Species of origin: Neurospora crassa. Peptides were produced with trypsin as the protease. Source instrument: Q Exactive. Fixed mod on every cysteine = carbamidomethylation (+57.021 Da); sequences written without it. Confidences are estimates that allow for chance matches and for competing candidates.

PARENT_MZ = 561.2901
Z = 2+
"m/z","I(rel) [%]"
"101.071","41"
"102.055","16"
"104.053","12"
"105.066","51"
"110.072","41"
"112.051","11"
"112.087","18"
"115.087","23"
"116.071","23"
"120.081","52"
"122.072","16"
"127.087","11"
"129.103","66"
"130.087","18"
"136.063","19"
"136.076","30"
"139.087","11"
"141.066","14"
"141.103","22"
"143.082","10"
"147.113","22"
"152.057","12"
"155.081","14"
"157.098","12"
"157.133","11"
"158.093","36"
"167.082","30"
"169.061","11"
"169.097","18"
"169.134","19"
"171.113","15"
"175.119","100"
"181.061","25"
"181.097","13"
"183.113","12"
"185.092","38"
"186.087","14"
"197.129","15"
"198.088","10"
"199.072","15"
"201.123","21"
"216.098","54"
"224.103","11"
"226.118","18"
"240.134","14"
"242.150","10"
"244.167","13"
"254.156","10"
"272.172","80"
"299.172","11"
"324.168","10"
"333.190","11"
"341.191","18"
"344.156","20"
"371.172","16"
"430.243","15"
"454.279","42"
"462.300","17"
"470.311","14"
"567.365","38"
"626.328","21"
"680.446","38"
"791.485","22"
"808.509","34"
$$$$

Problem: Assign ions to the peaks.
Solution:
101.071 → imm. Q
112.087 → imm. R-NH3
158.093 → y1-NH3
175.119 → y1
198.088 → b2-H2O
199.072 → b2-NH3
216.098 → b2
272.172 → y2
324.168 → y5-H2O++
341.191 → y3-H3PO4
344.156 → b3
454.279 → y4-H3PO4
567.365 → y5-H3PO4
680.446 → y6-H3PO4
808.509 → y7-H3PO4

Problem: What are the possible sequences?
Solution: {"SQQLLLS(ph)PR": 0.99}